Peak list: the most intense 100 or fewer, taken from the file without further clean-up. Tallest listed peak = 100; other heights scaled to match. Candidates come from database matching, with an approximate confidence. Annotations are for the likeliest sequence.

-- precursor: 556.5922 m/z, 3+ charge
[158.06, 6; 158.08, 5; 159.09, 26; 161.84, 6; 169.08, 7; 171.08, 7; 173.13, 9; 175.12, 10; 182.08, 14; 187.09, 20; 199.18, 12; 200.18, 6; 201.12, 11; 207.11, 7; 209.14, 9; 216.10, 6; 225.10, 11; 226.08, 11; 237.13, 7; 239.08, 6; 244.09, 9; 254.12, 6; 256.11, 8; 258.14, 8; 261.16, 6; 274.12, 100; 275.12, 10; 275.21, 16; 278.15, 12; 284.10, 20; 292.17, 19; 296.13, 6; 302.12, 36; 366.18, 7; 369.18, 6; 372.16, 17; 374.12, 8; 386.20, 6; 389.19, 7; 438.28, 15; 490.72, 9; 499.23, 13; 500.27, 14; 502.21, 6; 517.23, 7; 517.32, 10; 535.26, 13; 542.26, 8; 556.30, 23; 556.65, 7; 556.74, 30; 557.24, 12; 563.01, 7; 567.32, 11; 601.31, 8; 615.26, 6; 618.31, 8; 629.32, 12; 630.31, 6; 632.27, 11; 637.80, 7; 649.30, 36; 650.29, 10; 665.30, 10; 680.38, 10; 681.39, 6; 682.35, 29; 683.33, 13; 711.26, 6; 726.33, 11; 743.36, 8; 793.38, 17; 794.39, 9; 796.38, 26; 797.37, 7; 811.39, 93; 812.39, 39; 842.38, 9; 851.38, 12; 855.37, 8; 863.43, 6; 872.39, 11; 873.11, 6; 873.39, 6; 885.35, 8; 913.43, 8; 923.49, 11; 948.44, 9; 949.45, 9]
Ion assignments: 278.15 y2 +MK, 535.26 y4 +EQ, 649.30 y5 +N, 796.38 y6 +F, 258.14 b2 +KE, 500.27 b4 +EL, 629.32 b5 +E, 743.36 b6 +N, 872.39 b7 +E, 389.19 y3-17, 632.27 y5-17, 369.18 b3-18, 726.33 b6-17, 855.37 b7-17, 873.39 b7+i
Interpretation: KEELENEFNEQMK
Estimated probability: 99%
Other possibilities: -
Theoretical neutral mass: 1666.7509 Da
Bonds covered: 8 of 12
Measured neutral mass: 1666.755 Da
Order taken from the database: K1-E2, E3-L4, E10-Q11, M12-K13

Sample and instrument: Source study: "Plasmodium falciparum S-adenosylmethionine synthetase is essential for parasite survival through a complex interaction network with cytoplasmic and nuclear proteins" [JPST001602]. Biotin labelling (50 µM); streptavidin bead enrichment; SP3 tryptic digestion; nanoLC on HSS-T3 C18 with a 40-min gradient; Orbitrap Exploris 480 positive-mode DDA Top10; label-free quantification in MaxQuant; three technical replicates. The sample: organism: Plasmodium falciparum; strain: NF54; extract: streptavidin pull-down of biotinylated proteins; method: nanoLC-MS/MS Orbitrap Exploris 480 DDA positive mode. The enzyme used for digestion was trypsin. The data were collected using HCD fragmentation.